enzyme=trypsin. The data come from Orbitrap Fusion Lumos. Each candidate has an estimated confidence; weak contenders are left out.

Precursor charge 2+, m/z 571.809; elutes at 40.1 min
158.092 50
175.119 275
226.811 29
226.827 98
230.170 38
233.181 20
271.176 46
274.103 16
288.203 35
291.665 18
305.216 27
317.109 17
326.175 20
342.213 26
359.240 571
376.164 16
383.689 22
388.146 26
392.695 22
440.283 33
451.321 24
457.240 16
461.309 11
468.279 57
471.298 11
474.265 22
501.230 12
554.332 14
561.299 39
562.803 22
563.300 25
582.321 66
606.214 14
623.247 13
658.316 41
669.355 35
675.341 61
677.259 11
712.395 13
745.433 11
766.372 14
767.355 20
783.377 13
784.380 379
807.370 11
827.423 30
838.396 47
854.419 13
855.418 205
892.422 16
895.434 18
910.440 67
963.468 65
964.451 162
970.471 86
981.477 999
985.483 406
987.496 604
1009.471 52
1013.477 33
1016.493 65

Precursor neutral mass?
1141.603 Da. Working: subtract the proton mass 1.00728 from the m/z, then multiply by 2.

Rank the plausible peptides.
[TMTpro]-YNSDALR
Reliability: 99%

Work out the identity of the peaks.
y1-NH3 (158.092), y1 (175.119), y2-NH3 (271.176), internal SDA (274.103), y2 (288.203), intact tag (305.216), internal NSD (317.109), y3-NH3 (342.213), y3 (359.240), internal NSDA (388.146), a1 (440.283), y4-NH3 (457.240), b1 (468.279), y4 (474.265), y5 (561.299), precursor-H2O++ (562.803), precursor-NH3++ (563.300), b2 (582.321), y6-NH3 (658.316), b3 (669.355), y6 (675.341), b4-H2O (766.372), b4-NH3 (767.355), b4 (784.380), a5 (827.423), b5-NH3 (838.396), b5 (855.418)

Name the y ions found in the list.
y1, y2, y3, y4, y5 and y6.

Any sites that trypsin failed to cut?
The peptide contains none.

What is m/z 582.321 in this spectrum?
For m/z 582.321, the assignment is b2: the first 2 residues (YN), charge 1+.

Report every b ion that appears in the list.
b1, b2, b3, b4 and b5.